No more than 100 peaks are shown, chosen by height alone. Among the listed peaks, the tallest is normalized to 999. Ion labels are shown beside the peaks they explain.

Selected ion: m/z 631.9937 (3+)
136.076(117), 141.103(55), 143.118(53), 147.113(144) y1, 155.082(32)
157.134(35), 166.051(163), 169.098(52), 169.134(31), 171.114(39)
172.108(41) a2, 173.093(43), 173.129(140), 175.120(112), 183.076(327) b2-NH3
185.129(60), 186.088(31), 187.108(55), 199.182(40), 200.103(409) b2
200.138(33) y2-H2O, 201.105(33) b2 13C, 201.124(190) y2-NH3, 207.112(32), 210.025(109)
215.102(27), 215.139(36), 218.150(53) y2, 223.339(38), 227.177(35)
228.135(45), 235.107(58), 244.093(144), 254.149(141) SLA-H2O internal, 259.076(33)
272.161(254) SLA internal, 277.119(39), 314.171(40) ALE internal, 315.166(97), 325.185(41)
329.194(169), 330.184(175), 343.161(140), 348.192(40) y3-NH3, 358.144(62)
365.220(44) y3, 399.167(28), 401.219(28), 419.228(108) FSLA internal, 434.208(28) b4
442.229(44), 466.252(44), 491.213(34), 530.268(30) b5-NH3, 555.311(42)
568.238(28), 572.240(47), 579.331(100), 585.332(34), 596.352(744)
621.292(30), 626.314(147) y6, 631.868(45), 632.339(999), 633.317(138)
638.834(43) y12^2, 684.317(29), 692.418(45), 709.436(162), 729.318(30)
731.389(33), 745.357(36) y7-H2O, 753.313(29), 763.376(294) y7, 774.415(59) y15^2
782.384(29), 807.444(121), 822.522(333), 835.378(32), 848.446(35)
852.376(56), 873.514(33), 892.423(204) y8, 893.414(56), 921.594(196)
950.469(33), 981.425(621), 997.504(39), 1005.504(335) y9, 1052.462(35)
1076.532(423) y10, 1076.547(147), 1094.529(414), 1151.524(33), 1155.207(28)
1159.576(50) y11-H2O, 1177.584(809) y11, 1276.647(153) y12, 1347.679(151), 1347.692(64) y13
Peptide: AQFSLAVTALEHSSSFAK
P(correct): 0.99
Modified residues: none | Formula: C85H132N22O27 | Theoretical neutral mass: 1892.9632 Da | Error: -2.1 ppm | Bonds covered: 14 of 17 | Protein match: Citrate synthase (BJF96_g5019, A0A2J8E507) | Residues: 172-189 | Measured neutral mass: 1892.959 Da | Residues whose order the peaks leave open: A1-Q2

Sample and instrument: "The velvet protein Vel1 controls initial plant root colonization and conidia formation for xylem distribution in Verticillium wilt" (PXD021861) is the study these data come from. The sample analysed here came from Verticillium dahliae JR2. Experimental condition: strain: JR2; material: mycelium; medium: potato dextrose medium; time: 72 h growth; extract: GFP-Trap affinity pull-down. Proteolysis: trypsin. Acquisition instrument: Q Exactive HF. Fragment peaks have been charge-reduced to 1+ wherever their charge could be determined.